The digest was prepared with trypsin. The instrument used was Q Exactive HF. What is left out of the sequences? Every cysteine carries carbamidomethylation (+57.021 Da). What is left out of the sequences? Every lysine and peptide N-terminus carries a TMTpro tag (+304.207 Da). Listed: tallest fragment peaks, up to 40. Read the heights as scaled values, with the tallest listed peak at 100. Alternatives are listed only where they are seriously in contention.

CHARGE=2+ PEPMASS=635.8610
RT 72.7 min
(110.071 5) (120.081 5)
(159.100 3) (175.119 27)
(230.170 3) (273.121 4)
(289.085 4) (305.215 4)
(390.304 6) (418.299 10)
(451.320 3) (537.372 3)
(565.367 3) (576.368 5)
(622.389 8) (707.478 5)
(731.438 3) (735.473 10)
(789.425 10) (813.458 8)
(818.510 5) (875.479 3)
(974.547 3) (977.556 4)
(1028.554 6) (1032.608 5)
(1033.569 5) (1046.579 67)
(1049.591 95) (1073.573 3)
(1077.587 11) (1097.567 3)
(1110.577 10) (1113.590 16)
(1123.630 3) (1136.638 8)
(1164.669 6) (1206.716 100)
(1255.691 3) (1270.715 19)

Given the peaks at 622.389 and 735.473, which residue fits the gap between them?
A difference of 113.084 is observed; it matches leucine or isoleucine (L/I), residue mass 113.084.

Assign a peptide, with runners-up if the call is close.
IFGLM[+15.9949]VDR
P(correct): 99%
Runners-up: n/a

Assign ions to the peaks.
imm F 120.081 | y1 175.119 | y2-NH3 273.121 | tag ion 305.215 | a1 390.304 | b1 418.299 | a2 537.372 | b2 565.367 | b3 622.389 | a4 707.478 | b4 735.473 | y7-CH4SO 789.425 | b5-CH4SO 818.510 | b7-CH4SO 1032.608 | p 1270.715